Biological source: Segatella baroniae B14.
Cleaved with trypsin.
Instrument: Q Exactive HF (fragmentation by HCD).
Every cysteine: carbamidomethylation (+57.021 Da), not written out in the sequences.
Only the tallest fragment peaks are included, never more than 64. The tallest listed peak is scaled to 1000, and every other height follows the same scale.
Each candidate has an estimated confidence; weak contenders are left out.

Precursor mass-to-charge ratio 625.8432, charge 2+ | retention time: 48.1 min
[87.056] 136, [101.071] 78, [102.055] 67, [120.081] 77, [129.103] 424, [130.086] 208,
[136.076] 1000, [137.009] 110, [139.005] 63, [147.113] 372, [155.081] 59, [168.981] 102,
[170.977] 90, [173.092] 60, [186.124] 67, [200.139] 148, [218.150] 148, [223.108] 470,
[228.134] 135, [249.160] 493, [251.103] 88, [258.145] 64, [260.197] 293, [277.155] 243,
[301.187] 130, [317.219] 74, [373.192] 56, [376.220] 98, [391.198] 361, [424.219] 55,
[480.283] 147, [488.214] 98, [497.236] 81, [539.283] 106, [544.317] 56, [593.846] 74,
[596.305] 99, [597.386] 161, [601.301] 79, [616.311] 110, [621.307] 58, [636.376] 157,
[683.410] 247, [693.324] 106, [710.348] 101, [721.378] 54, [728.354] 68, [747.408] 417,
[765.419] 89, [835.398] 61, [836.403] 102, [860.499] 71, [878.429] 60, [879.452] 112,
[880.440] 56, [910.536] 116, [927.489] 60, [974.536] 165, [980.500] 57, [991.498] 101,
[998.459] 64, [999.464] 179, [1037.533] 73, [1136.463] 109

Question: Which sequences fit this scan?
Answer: YLNLPM[Oxidation]KDIK (very high, 99%)

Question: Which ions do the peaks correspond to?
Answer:
immonium N 87.056
y1-H2O 129.103
y1-NH3 130.086
immonium Y 136.076
y1 147.113
int(LN-CO) 200.139
int(LN) 228.134
a2 249.160
y2 260.197
b2 277.155
int(PM[Oxidation]K) 373.192
b3 391.198
int(PM[Oxidation]KD) 488.214
y9++ 544.317
precursor-CH4SO++ 593.846
int(PM[Oxidation]KDI) 601.301
y6-CH4SO 683.410
y6 747.408
y7 860.499
y8-CH4SO 910.536
b8-CH4SO 927.489
y8 974.536
b8 991.498
Another precursor seems to contribute: EAGKEVNLGTNEGVYVAK (3+), giving y2 218.150, y3 317.219, y4 480.283, y6 636.376, b7 728.354, y7 765.419, y8 879.452, y9 980.500, y10 1037.533